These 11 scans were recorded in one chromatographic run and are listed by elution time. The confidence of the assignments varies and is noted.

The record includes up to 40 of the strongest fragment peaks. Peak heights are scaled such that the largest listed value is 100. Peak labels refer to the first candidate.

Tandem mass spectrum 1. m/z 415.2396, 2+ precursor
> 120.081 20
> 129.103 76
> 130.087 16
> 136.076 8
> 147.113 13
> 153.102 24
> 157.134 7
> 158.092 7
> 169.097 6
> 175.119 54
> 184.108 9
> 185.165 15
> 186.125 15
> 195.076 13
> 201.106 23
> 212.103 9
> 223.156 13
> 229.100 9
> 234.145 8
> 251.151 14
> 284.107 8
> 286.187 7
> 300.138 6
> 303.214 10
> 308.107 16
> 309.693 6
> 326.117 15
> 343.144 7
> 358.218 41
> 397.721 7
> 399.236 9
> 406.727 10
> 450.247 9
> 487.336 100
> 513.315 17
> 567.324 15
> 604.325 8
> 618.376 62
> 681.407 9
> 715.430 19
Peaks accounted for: 175.119 y1 +R; 303.214 y2 +K; 487.336 y4 +AI; 618.376 y5 +M; 309.693 y5^2+; 715.430 y6 +P; 358.218 y6^2+; 212.103 b2 +NP; 343.144 b3 +M; 158.092 y1-NH3; 286.187 y2-NH3; 195.076 b2-NH3; 326.117 b3-NH3; 184.108 a2; 406.727 p-NH3^2+; 201.106 internal PM-CO; 229.100 internal PM; 300.138 internal PMA
Top hit: NPMAIKR, moderate

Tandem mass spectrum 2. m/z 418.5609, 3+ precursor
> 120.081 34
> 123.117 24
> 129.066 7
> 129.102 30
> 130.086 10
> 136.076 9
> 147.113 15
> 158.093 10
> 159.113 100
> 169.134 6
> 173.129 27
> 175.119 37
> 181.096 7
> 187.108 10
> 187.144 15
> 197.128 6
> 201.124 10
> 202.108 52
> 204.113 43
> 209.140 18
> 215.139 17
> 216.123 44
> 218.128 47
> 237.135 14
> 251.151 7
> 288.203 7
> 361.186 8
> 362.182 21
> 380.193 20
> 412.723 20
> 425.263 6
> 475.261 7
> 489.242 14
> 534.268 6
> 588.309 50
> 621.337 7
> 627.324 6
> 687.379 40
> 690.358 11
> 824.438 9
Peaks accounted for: no assignments
Top hit: unidentified

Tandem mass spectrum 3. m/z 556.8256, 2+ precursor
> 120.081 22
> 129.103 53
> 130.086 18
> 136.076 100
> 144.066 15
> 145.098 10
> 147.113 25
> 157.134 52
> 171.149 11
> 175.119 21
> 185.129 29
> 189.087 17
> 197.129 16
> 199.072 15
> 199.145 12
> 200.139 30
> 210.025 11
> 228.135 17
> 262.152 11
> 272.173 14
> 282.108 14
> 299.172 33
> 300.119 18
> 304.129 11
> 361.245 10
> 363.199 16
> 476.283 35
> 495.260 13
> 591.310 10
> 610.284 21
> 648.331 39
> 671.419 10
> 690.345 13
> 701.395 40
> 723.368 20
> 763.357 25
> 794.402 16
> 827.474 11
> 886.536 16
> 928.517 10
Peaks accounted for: 147.113 y1 +K; 701.395 y6; 928.517 y8 +NI; 185.129 b2 +AL; 299.172 b3 +N; 129.103 y1-H2O; 130.086 y1-NH3; 157.134 a2
Top hit: ALNIAQQNIK, moderate

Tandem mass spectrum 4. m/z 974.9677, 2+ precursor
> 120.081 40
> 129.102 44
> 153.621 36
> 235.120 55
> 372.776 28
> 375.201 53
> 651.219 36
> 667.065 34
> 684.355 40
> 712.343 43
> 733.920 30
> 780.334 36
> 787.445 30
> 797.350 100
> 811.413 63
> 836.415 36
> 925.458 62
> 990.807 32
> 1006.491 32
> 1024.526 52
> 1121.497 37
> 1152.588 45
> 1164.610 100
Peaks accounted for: no assignments
Top hit: none found

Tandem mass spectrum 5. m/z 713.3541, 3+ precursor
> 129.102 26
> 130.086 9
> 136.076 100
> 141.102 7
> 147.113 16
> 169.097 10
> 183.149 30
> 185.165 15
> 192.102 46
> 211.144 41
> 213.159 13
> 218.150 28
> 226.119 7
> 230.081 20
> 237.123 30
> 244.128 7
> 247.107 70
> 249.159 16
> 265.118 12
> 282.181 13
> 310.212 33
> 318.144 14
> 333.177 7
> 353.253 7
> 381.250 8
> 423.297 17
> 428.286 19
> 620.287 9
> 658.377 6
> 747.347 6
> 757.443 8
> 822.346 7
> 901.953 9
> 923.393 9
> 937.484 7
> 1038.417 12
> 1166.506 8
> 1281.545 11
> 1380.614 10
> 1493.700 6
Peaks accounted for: no assignments
Top hit: unidentified

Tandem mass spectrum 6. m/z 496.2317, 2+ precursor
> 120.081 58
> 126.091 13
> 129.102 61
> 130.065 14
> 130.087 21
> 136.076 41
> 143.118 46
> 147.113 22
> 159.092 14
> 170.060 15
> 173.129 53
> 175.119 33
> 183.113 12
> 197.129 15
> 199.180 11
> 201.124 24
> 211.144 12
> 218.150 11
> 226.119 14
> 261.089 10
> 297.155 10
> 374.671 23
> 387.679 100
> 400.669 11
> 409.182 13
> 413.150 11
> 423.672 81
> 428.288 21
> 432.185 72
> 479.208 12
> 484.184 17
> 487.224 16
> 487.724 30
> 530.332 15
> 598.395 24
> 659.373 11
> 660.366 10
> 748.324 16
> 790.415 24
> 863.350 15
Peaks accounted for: no assignments
Top hit: none found

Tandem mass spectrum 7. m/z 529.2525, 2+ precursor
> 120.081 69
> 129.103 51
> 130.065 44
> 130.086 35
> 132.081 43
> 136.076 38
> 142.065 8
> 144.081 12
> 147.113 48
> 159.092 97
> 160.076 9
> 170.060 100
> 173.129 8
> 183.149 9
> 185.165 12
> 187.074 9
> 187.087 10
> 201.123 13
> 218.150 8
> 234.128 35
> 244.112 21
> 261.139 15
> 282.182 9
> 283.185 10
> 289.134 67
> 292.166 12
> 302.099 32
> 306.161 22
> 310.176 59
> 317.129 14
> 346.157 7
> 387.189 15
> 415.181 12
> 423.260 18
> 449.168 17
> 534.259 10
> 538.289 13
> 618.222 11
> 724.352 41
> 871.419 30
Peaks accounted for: 147.113 y1 +K; 310.176 y2 +Y; 423.260 y3 +I; 538.289 y4 +D; 724.352 y6 +GE; 871.419 y7 +F; 129.103 y1-H2O; 130.086 y1-NH3; 292.166 y2-H2O; 306.161 a2; 302.099 internal GED; 415.181 internal GEDI; 449.168 internal FGED; 120.081 imm F; 136.076 imm Y; 159.092 imm W
Top hit: WFGEDIYK, very strong
Mods: none
Elemental formula: C52H68N10O14
Explained intensity: 54%

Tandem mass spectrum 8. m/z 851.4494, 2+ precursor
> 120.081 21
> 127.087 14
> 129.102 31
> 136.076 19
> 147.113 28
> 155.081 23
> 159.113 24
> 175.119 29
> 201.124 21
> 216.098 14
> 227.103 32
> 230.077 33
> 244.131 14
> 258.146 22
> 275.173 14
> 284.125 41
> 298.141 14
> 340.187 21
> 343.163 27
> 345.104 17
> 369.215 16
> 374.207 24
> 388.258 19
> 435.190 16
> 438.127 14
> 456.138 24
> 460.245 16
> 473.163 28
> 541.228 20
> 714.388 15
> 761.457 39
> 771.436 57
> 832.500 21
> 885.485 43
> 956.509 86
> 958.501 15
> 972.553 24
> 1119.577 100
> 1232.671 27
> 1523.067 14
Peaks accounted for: 175.119 y1 +R; 771.436 y7; 885.485 y8 +N; 956.509 y9 +A; 1119.577 y10 +Y; 1232.671 y11 +L; 244.131 b3 +SVG; 159.113 a2; 284.125 internal GPE; 340.187 internal PEL; 136.076 imm Y
Top hit: SVGPELYANPALVTDR, strong
Mods: none
Elemental formula: C75H120N20O25
Explained intensity: 43%

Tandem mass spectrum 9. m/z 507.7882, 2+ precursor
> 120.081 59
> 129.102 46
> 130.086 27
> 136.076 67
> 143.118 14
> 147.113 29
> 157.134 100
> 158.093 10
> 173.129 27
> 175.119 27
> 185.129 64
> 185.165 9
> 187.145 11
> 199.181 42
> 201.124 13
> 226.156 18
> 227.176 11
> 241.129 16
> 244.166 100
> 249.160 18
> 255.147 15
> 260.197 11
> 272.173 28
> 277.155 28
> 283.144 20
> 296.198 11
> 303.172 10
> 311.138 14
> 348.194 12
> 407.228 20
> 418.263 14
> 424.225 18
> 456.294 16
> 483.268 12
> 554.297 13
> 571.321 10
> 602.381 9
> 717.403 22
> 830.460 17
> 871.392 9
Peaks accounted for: no assignments
Top hit: no confident match

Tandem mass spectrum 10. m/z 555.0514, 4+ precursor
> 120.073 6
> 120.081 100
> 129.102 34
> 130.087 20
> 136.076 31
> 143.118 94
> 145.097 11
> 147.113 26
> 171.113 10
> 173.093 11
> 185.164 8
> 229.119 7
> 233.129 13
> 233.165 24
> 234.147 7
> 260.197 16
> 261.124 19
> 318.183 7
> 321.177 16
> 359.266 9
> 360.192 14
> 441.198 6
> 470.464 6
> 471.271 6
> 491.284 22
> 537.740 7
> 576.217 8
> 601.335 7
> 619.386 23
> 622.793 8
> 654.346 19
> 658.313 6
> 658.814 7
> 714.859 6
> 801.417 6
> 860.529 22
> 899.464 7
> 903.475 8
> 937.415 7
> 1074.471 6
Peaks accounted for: 147.113 y1 +K; 260.197 y2 +L; 359.266 y3 +V; 619.386 y5 +PY; 860.529 y8 +GAL; 171.113 b2 +GI; 318.183 b3 +F; 622.793 b11^2+; 129.102 y1-H2O; 130.087 y1-NH3; 143.118 a2; 233.129 internal PY-CO; 261.124 internal PY; 360.192 internal PYV; 120.081 imm F; 136.076 imm Y
Top hit: GIFLTHGHEDHIGALPYVLK, strong
Mods: none
Elemental formula: C104H157N27O27
Explained intensity: 67%

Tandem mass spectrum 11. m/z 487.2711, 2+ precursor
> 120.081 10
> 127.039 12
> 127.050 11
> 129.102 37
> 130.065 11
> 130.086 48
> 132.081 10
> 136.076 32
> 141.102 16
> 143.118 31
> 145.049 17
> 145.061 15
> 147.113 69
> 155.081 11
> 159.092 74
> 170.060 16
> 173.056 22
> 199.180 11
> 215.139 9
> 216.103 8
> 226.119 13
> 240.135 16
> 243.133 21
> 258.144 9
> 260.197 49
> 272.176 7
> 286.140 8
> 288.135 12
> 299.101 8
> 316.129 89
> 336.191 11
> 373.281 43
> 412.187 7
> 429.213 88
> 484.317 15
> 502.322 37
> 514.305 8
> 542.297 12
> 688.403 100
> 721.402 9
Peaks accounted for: 147.113 y1 +K; 260.197 y2 +I; 373.281 y3 +L; 502.322 y4 +E; 688.403 y5 +W; 173.056 b2 +DG; 286.140 b3 +L; 129.102 y1-H2O; 130.086 y1-NH3; 484.317 y4-H2O; 336.191 y5-NH3^2+; 145.061 a2; 258.144 a3; 215.139 internal EL-CO; 243.133 internal EL; 288.135 internal WE-CO; 316.129 internal WE; 429.213 internal LWE; 542.297 internal LWEL; 159.092 imm W
Top hit: DGLWELIK, strong
Mods: none
Elemental formula: C46H72N10O13
Explained intensity: 74%

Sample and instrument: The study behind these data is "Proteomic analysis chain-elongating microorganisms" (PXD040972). Sample conditions: organism: Clostridium kluyveri-dominated enrichment culture; material: cell pellet; medium: mineral medium. The digestion used trypsin. Note that the data were acquired on Q Exactive with HCD fragmentation.